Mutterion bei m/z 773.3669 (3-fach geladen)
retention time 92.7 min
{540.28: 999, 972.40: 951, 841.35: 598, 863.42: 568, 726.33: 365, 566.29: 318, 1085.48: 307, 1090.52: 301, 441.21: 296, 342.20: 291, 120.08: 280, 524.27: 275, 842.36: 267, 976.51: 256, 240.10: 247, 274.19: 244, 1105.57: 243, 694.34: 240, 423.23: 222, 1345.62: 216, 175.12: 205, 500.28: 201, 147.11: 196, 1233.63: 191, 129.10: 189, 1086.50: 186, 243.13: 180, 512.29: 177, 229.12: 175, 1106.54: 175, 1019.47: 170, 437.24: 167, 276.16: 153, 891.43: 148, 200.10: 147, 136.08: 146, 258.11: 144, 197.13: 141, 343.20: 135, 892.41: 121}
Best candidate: TTTHVPPELEQIMDSDTFEK
Reliability: firm, 99%
Next best: none
Modifications: none | Chemical formula: C100H156N24O37S | Monoisotopic mass: 2317.0784 Da | Mass error: +0.2 ppm | Explained intensity: 71% | Backbone bonds with an ion: 13 of 19 | Taxon: Rattus norvegicus | Order not shown by the fragments: T1-H4, P6-E8, S15-D16
Fragment assignments:
147.11  y1
276.16  y2
423.23  y3
524.27  y4
726.33  y6
841.35  y7
972.40  y8
1085.48  y9
441.21  b4
540.28  b5
863.42  b8
976.51  b9
1105.57  b10
1233.63  b11
1086.50  b19++
129.10  y1-H2O
512.29  a5
197.13  internal VP
240.10  internal EQ-H2O
258.11  internal EQ
437.24  internal PPEL
566.29  internal PPELE
694.34  internal PPELEQ
120.08  Imm-F

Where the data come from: Sample origin: Rattus norvegicus. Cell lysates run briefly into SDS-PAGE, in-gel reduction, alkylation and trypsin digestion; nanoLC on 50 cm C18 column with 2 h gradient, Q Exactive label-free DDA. The sample: material: neonatal cardiomyocyte and sympathetic neuron co-culture cells; treatment: co-culture with sympathetic stellate neurons. The sample was digested using trypsin. Acquired on Q Exactive.